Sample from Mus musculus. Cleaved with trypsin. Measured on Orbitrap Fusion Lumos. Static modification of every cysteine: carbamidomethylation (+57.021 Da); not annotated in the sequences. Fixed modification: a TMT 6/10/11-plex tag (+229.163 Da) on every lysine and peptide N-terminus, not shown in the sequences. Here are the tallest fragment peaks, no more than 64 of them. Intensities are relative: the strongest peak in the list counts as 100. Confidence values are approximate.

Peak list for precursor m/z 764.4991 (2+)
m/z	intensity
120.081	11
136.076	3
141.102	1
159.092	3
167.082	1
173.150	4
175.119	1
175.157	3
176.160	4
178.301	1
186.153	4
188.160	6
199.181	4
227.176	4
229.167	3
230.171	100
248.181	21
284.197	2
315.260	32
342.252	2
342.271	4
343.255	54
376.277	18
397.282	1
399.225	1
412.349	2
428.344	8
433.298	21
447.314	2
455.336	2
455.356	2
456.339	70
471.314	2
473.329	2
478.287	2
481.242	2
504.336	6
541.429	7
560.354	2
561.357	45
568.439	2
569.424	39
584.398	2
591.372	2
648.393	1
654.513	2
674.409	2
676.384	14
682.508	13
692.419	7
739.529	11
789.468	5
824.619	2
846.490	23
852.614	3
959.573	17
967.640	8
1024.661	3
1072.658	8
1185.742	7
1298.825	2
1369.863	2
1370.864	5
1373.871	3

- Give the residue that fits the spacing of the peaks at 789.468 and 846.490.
  The distance between the peaks is 57.022, which fits the residue mass of glycine (G), 57.021.

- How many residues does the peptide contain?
  Peptide length = 11 residues.

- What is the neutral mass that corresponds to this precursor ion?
  1526.984 Da; that is (m/z − 1.00728) times 2.

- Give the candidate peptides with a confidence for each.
  ILILGLDGAGK
Chance of being right: 99%

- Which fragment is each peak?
  intact tag 230.171; b2 456.339; b1 343.255; y4 561.357; b3 569.424; a1 315.260; y7 846.490; y2 433.298; y1 376.277; y8 959.573; y5 676.384; b4 682.508; b5 739.529; a2 428.344; b7 967.640; y9 1072.658; a3 541.429; y10 1185.742; y3 504.336; y6 789.468; internal-LI 227.176; internal-LI-CO 199.181; b8 1024.661; b6 852.614; a6 824.619; internal-ILG 284.197; a4 654.513; internal-LGLD 399.225; internal-LILG 397.282

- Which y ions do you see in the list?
  y1, y2, y3, y4, y5, y6, y7, y8, y9 and y10.

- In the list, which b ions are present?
  b1, b2, b3, b4, b5, b6, b7 and b8.